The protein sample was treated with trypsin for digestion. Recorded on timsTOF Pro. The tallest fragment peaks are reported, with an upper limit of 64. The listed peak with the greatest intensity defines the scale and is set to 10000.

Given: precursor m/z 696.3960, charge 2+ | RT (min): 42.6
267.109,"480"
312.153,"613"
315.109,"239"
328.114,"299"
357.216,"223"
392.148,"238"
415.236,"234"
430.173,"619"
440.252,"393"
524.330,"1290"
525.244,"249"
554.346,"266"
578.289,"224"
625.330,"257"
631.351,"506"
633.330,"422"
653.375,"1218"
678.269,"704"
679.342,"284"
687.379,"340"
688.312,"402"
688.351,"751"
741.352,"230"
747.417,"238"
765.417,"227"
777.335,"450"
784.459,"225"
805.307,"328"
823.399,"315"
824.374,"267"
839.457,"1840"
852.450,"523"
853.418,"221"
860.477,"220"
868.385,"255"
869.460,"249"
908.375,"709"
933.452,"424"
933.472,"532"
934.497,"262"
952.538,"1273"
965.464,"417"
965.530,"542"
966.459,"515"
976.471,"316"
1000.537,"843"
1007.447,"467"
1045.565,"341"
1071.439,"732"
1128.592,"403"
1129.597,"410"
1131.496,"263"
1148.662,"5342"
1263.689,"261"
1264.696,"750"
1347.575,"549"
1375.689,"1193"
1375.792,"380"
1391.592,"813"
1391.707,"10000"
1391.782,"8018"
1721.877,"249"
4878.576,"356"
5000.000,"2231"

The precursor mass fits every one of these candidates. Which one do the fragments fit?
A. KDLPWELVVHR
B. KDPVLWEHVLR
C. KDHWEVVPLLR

Choice B, KDPVLWEHVLR. In terms of matched b and y ions, the counts are 3 for A, 7 for B and 2 for C.

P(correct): 0.99
Annotated peaks:
- 1391.782: prec
- 1148.662: y9
- 839.457: y6
- 524.330: y4
- 952.538: y7
- 653.375: y5
- 440.252: b4
- 1263.689: y10